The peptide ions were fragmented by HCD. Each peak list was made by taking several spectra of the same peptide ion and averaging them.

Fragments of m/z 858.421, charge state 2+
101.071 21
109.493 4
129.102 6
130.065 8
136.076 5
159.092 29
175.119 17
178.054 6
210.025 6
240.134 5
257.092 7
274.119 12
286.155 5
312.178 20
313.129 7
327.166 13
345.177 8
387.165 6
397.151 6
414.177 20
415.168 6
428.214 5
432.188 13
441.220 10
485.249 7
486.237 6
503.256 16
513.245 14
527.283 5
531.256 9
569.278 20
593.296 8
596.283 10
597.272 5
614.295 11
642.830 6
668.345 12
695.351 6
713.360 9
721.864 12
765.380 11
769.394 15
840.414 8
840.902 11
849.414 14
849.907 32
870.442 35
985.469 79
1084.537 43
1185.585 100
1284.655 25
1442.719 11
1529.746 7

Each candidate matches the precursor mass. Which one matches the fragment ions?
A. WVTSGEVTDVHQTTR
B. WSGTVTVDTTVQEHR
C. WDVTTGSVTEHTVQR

B

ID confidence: 0.99
Fragment matches:
1185.59	y10
985.47	y8
1084.54	y9
870.44	y7
849.91	precursor-NH3++
159.09	imm(W)
1284.66	y11
101.07	imm(Q)
414.18	b4-H2O
569.28	y4
312.18	y2
175.12	y1
503.26	a5
769.39	y6
849.41	precursor-H2O++
513.25	b5-H2O
432.19	b4
721.86	y13++
668.35	y5
274.12	b2
614.30	b6-H2O
1442.72	y13
765.38	y14++
441.22	y3
531.26	b5
713.36	b7-H2O
593.30	y10++
345.18	internal SGTV
313.13	b3-H2O
1529.75	y14
642.83	y11++